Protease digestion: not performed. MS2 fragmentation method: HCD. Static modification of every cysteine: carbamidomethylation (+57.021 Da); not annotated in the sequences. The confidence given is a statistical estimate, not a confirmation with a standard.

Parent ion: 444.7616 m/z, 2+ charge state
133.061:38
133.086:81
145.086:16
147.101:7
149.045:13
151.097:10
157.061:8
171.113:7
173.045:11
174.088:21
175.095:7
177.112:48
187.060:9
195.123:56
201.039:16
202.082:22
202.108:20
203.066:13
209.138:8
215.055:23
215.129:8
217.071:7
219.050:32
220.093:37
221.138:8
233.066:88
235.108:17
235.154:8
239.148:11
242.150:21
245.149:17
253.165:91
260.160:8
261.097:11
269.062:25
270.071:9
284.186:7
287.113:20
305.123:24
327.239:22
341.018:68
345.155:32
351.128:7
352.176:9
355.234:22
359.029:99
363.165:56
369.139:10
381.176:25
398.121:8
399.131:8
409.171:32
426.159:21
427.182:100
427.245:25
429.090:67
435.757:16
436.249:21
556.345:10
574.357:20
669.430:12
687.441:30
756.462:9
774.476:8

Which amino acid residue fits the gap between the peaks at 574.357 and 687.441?
Observed 113.084, residue mass 113.084, matched to leucine or isoleucine (L/I).

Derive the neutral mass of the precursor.
887.509 Da, the result of (m/z minus 1.00728) times 2.

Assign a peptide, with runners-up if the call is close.
NSLKIISN 0.99

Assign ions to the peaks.
133.061 → y1
220.093 → y2
574.357 → y5
687.441 → y6
774.476 → y7
202.082 → b2
556.345 → b5
669.430 → b6
756.462 → b7
203.066 → y2-NH3
174.088 → a2
435.757 → p-H2O^2
436.249 → p-NH3^2

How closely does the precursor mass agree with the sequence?
A theoretical m/z of 444.7611 puts the error at +1.1 ppm.

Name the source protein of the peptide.
Glyceraldehyde-3-phosphate dehydrogenase (GAPDH, P04406), residues 142 to 149.